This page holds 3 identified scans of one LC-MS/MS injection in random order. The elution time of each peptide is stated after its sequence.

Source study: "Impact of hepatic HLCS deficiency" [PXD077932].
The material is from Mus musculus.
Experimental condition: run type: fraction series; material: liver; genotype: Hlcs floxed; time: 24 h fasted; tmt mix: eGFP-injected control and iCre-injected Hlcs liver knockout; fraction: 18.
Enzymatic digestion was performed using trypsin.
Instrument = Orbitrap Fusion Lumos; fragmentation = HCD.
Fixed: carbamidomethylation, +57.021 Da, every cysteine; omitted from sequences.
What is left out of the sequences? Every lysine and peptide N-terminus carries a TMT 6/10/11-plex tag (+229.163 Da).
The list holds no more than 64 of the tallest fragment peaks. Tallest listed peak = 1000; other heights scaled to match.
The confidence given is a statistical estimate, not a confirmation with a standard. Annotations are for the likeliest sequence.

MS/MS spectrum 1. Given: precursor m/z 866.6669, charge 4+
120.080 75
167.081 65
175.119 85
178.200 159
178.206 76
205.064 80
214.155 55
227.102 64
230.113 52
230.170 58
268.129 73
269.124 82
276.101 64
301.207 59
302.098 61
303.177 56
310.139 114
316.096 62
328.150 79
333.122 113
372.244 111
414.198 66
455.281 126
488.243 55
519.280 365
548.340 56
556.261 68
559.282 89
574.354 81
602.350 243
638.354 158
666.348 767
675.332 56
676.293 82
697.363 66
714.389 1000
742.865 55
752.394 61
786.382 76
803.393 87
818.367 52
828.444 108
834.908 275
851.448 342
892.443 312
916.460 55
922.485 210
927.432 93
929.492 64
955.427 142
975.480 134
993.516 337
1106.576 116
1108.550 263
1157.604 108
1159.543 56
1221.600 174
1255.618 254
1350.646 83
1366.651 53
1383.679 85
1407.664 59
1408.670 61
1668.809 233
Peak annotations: 120.080: immonium F | 175.119: y1 | 205.064: int. GM[+15.9949] | 227.102: int. PE | 230.113: int. TQ | 230.170: intact tag | 276.101: int. M[+15.9949]Q | 301.207: b1 | 302.098: int. DEG | 303.177: y2 | 310.139: int. PET-18 | 328.150: int. PET | 333.122: int. GM[+15.9949]Q | 372.244: b2 | 414.198: int. PSTQ | 455.281: b3-64 | 519.280: b3 | 556.261: int. PETLD | 602.350: b4-64 | 638.354: a4 | 666.348: b4 | 676.293: int. PSTQFD | 697.363: y6-17 | 714.389: y6 | 742.865: y13^2 | 786.382: y14^2 | 828.444: b6-64 | 834.908: y15^2 | 851.448: y7 | 892.443: b6 | 922.485: y8 | 929.492: b7-64 | 975.480: b7-18 | 993.516: y9 | 1106.576: b8 | 1108.550: y10 | 1157.604: b9-64 | 1221.600: b9 | 1255.618: y11 | 1350.646: b10 | 1366.651: y12-17 | 1383.679: y12 | 1407.664: b11 | 1408.670: b11 13C | 1668.809: y15
Assignment: AAM[+15.9949]FPETLDEGM[+15.9949]QIPSTQFDAAHPTNVQR
Posterior probability: 0.99
Recorded at 59.3 min

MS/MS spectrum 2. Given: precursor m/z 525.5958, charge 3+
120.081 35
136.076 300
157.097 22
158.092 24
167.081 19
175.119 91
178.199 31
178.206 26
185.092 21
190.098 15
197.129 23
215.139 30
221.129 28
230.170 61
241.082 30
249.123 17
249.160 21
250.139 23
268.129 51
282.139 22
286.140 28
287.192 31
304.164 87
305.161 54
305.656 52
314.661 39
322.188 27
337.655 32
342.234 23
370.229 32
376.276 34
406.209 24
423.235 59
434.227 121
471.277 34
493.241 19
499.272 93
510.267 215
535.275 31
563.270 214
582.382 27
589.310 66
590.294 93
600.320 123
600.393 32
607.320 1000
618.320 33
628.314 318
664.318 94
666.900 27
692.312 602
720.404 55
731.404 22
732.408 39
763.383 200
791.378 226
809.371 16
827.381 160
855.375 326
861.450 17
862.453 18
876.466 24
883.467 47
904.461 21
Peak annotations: 120.081: immonium F | 136.076: immonium Y | 157.097: int. PS-28 | 158.092: y1-17 | 167.081: int. PS-18 | 175.119: y1 | 185.092: int. PS | 221.129: int. TF-28 | 230.170: intact tag | 249.123: int. TF | 268.129: int. PST-18 | 286.140: int. PST | 287.192: b1 | 304.164: y5^2 | 305.161: y2-17 | 322.188: y2 | 370.229: b2-64 | 406.209: y3-17 | 423.235: y3 | 434.227: b2 | 493.241: y4-17 | 499.272: b3-64 | 510.267: y4 | 535.275: a3 | 563.270: b3 | 589.310: y5-18 | 590.294: y5-17 | 607.320: y5 | 628.314: b4-64 | 664.318: a4 | 692.312: b4 | 720.404: y6 | 791.378: b5-64 | 827.381: a5 | 855.375: b5 | 883.467: y7 | 904.461: b6-64
Assignment: GM[+15.9949]EEYIPSTFR
Posterior probability: 0.99
Recorded at 55.1 min

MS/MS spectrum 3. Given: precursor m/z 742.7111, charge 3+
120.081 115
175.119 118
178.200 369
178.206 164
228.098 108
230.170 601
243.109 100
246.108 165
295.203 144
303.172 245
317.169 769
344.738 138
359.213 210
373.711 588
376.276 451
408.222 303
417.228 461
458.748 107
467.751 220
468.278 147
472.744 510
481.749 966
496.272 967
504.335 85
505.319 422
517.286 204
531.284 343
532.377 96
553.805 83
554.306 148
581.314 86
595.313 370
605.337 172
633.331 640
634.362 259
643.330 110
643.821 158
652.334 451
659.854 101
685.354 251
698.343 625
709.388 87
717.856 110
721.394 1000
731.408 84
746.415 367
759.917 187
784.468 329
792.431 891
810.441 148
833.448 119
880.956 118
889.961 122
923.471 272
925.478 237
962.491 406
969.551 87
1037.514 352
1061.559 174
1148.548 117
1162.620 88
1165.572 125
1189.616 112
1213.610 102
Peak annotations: 230.170: intact tag | 243.109: int. QN | 317.169: b3^2 | 359.213: b1 | 373.711: b4^2 | 376.276: y1 | 408.222: b5-18^2 | 417.228: b5^2 | 468.278: a2 | 472.744: b6-18^2 | 481.749: b6^2 | 496.272: b2 | 505.319: y2 | 531.284: b7^2 | 595.313: b8^2 | 605.337: a3 | 633.331: b3 | 634.362: y3 | 643.330: b9-18^2 | 643.821: b9-17^2 | 652.334: b9^2 | 717.856: b10^2 | 721.394: y4 | 746.415: b4 | 792.431: y5 | 833.448: b5 | 923.471: y6 | 962.491: b6 | 1037.514: y7 | 1061.559: b7 | 1148.548: y8-17 | 1165.572: y8 | 1189.616: b8
Assignment: EHHLSEVQNMASEEK
Posterior probability: 0.99
Recorded at 41.5 min